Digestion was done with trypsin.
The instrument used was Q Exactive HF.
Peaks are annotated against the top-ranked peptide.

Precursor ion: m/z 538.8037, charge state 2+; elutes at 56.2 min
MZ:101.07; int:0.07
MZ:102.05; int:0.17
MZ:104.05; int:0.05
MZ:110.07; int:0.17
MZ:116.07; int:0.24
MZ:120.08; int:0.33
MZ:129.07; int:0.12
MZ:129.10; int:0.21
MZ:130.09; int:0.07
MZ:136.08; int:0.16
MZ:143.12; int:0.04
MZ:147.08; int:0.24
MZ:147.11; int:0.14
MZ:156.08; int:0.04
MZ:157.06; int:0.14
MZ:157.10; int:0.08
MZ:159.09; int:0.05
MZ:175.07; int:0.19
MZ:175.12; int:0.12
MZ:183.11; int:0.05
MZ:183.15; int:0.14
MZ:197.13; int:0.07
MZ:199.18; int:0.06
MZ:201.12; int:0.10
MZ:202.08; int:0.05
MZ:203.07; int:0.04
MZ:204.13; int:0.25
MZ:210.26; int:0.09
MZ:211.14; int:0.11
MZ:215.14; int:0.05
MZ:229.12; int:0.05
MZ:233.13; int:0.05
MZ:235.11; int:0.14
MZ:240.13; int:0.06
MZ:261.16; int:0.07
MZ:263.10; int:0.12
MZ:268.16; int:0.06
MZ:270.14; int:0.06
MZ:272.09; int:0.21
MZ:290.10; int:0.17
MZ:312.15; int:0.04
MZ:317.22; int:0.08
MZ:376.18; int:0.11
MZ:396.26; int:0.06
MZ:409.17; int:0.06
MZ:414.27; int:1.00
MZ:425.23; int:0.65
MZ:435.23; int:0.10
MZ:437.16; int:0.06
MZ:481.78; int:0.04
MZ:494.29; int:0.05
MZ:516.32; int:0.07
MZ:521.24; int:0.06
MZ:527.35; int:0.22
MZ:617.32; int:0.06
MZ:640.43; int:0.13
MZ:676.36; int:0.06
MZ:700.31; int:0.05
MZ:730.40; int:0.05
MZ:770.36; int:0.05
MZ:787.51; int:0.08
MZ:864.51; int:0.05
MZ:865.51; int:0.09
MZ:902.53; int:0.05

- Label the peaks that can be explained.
  414.27 is y4, 120.08 is imm(F), 204.13 is y2, 147.08 is a2, 527.35 is y5, 272.09 is b3-H2O, 129.10 is y1-H2O, 175.07 is b2, 290.10 is b3, 235.11 is DF-CO internal, 183.15 is IP-CO internal, 147.11 is y1, 157.06 is b2-H2O, 640.43 is y6, 263.10 is DF internal, 376.18 is DFL internal, 211.14 is IP internal, 317.22 is y3, 787.51 is y7, 261.16 is FL internal, 130.09 is y1-NH3, 396.26 is y4-H2O, 437.16 is b4, 268.16 is PLG internal, 409.17 is a4, 902.53 is y8, 203.07 is SD internal

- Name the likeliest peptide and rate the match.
  SSDFLIPLGK (near certain)